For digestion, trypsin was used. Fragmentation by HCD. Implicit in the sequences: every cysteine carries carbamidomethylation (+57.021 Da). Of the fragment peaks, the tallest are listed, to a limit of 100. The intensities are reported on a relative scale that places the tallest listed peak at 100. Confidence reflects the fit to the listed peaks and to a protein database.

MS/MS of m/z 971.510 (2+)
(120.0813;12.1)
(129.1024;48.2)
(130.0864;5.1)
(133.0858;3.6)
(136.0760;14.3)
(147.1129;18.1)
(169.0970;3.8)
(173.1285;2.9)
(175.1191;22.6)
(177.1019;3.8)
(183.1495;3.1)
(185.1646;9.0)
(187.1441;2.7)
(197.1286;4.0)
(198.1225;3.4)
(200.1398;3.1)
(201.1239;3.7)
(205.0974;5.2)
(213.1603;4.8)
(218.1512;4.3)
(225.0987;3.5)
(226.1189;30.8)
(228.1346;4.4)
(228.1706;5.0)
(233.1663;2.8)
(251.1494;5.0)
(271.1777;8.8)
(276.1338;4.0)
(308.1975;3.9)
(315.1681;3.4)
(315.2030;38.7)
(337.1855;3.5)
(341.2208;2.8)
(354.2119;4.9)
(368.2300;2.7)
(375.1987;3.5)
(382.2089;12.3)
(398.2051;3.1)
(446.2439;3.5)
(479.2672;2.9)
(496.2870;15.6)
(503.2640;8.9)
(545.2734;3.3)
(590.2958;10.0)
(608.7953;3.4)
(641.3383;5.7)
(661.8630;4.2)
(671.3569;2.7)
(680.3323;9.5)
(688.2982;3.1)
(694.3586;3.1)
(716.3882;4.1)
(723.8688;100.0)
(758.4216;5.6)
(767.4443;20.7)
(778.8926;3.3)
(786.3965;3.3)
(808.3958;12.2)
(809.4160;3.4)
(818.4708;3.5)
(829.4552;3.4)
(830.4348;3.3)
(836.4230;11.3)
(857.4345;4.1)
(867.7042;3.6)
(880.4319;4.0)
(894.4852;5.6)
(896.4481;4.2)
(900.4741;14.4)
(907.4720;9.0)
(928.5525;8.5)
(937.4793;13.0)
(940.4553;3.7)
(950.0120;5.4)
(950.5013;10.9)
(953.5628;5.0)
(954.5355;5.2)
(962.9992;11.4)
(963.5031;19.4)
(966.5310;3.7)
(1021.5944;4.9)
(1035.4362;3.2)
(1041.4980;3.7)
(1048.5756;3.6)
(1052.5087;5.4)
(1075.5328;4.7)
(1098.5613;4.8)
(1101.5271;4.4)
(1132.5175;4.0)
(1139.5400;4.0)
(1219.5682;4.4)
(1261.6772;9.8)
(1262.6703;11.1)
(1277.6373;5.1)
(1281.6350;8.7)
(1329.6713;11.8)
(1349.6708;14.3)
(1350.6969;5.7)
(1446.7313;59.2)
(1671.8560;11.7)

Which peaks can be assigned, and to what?
147.1129 → y1 +K
218.1512 → y2 +A
315.2030 → y3 +P
446.2439 → y4 +M
503.2640 → y5 +G
590.2958 → y6 +S
937.4793 → y9 +AYL
1052.5087 → y10 +D
1139.5400 → y11 +S
1349.6708 → y13 +PL
1446.7313 → y14 +P
723.8688 → y14^2
1671.8560 → y16 +PQ
836.4230 → y16^2
900.4741 → y17^2 +K
271.1777 → b2 +[+43.0058]-VK
368.2300 → b3 +P
496.2870 → b4 +Q
129.1024 → y1-18
130.0864 → y1-17
200.1398 → y2-18
201.1239 → y2-17
778.8926 → y15-18^2
479.2672 → b4-17
962.9992 → p-17^2
169.0970 → PA internal
198.1225 → PQ-28 internal
226.1189 → PQ internal
308.1975 → PPL internal
354.2119 → KPQ internal
136.0760 → imm. Y
963.5031 → p-17^2 iso1

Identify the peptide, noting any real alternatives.
1. [+43.0058]-VKPQPPLSDAYLSGMPAK: very strong

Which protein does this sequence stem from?
Large proline-rich protein BAG6 (BAG6, P46379), residues 1032 to 1049.